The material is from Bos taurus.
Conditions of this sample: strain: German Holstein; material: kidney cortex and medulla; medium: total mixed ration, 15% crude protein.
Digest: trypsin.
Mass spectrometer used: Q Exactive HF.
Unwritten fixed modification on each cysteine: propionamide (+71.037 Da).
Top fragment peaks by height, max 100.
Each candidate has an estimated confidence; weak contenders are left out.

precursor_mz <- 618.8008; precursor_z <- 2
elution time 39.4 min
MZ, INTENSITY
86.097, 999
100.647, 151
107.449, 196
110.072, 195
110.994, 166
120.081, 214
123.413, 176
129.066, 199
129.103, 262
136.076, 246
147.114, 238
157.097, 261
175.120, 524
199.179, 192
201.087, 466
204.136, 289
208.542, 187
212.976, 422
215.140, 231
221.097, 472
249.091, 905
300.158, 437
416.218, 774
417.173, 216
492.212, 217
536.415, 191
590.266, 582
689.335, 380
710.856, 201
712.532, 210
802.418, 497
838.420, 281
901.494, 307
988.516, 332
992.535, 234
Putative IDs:
1. M(+15.99)TSVLVCPDGK [99%]
Monoisotopic mass: 1235.5890 Da
Mass error: -1.6 ppm
Intensity explained: 51%
Bond coverage: 8 of 10
Cleavage: one end was not made by the enzyme
Stretches of unproven order: M1-T2, P8-D9
Peaks accounted for: Imm-L/I (86.097), y1-18 (129.103), y1 (147.114), y2 (204.136), a2 (221.097), b2 (249.091), y4 (416.218), y5 (590.266), y6 (689.335), y7 (802.418), y8 (901.494), y9 (988.516)